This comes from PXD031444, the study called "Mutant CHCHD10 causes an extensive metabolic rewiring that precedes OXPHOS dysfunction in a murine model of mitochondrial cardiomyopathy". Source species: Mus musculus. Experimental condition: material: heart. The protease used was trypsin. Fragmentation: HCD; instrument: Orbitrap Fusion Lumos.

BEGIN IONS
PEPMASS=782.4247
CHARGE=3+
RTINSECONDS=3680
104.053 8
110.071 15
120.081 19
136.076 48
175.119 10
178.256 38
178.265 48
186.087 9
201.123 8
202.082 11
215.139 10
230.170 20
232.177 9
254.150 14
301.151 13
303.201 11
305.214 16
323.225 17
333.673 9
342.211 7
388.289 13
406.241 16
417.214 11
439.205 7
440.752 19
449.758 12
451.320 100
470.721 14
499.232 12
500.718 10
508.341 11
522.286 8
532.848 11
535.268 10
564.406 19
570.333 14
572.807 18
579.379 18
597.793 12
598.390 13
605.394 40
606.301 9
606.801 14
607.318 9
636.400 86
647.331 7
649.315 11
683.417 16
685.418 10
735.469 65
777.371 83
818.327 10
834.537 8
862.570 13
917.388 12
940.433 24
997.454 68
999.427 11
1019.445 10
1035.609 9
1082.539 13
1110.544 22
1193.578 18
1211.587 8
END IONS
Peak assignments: y1 +K(tmtpro) at 451.320, y2 +Q at 579.379, y3 +G at 636.400, y4 +V at 735.469, y5 +V at 834.537, y7 +SN at 1035.609, b2 +(tmtpro)-DD at 535.268, b4 +GG at 649.315, b5 +Q at 777.371, b6 +Y at 940.433, b7 +G at 997.454, b8 +I at 1110.544, b9 +T at 1211.587, b9-H2O at 1193.578, a8 at 1082.539, internal GQ at 186.087, internal TV at 201.123, internal SN at 202.082, internal IT at 215.139, internal VSN at 301.151, Imm-Y at 136.076, cleaved tag at 305.214
Likeliest peptide: (tmtpro)-DDGGQYGITVSNVVGQK(tmtpro)
Match confidence: secure
Theoretical neutral mass: 2344.2520 Da
Precursor mass error: +0.1 ppm
Share of listed intensity explained: 52%
Backbone bonds with an ion: 13 of 16